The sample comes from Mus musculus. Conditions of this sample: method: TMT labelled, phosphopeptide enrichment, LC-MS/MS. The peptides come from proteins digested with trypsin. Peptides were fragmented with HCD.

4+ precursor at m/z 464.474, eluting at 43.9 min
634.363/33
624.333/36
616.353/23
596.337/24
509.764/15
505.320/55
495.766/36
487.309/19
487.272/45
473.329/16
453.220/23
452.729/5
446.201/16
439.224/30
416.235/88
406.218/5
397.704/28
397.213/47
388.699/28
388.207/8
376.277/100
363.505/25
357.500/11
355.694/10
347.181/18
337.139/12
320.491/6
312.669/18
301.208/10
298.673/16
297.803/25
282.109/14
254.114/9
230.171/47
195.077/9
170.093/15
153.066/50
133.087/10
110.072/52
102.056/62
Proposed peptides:
1. [+229.1629]-AEGHS[+79.9663]RLHDS[+79.9663]K[+229.1629]	65%
2. [+229.1629]-NSQEDSEDSEEK[+229.1629]	10%
The evidence is split between these peptides.
Precursor neutral mass: 1853.867 Da
Ion assignments for the first candidate: 376.277 -> y(1), 301.208 -> b(1), 487.272 -> b(3), 624.333 -> b(4), 312.669 -> b(4)++, 347.181 -> b(5)-H3PO4++, 596.337 -> a(4), 102.056 -> imm E, 110.072 -> imm H, 230.171 -> intact tag